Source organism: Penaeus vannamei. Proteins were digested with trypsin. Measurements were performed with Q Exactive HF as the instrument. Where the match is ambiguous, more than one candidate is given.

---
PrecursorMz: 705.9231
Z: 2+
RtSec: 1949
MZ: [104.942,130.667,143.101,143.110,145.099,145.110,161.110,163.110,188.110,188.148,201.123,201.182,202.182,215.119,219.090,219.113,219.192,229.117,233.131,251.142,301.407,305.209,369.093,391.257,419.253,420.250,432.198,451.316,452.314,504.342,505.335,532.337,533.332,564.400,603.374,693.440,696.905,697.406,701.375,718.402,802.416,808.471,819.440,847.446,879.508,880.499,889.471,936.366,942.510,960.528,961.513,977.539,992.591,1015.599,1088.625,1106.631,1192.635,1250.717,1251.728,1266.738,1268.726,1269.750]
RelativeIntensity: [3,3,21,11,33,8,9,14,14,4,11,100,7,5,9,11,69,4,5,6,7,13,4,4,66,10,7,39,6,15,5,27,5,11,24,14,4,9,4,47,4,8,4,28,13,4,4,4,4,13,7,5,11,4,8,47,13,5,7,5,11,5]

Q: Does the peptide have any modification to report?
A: Yes; an iTRAQ 8-plex tag on the N-terminus and an iTRAQ 8-plex tag on K7.

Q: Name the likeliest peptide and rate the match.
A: [iTRAQ8plex]-NLADEIK[iTRAQ8plex]
How sure: very strong
Competing matches: none found

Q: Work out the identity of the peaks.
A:
451.316 y1
564.400 y2
693.440 y3
808.471 y4
879.508 y5
992.591 y6
419.253 b1
532.337 b2
603.374 b3
718.402 b4
847.446 b5
960.528 b6
701.375 b4-17
942.510 b6-18
391.257 a1
504.342 a2
697.406 prec-17^2+
305.209 whole tag

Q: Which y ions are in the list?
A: y1, y2, y3, y4, y5 and y6.

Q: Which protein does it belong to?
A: Paramyosin (C7M84_024911, A0A423TZR7), residues 293 to 299 (other genes whose proteins hold it: 3).

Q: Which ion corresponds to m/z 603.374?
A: Peak at m/z 603.374, assigned b3: the first 3 residues (NLA), charge 1+.

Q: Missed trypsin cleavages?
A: It has none.